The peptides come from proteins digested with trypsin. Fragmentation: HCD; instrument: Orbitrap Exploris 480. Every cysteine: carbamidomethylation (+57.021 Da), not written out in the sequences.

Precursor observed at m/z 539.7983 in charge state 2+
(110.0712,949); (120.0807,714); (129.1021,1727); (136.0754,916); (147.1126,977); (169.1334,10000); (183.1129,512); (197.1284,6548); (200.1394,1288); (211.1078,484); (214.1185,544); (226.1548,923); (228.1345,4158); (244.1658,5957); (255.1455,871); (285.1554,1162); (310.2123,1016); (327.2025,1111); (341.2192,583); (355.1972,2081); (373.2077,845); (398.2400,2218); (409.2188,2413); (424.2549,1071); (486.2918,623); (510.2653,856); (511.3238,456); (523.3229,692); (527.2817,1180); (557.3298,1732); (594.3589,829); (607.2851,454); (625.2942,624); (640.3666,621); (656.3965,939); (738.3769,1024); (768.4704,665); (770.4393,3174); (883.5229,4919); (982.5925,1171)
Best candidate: INIIDTPGHV
Match probability: 0.90
Other possibilities: LNLIDTPGHV 0.10
Mods: none
Intensity explained: 20%
Observed mass: 1077.582 Da
Marked peaks, assuming the first: y2 +HV = 255.15 | y4 +PG = 409.22 | y5 +T = 510.27 | y6 +D = 625.29 | y7 +I = 738.38 | b2 +IN = 228.13 | b3 +I = 341.22 | y6-H2O = 607.29 | b2-NH3 = 211.11 | a2 = 200.14 | imm. H = 110.07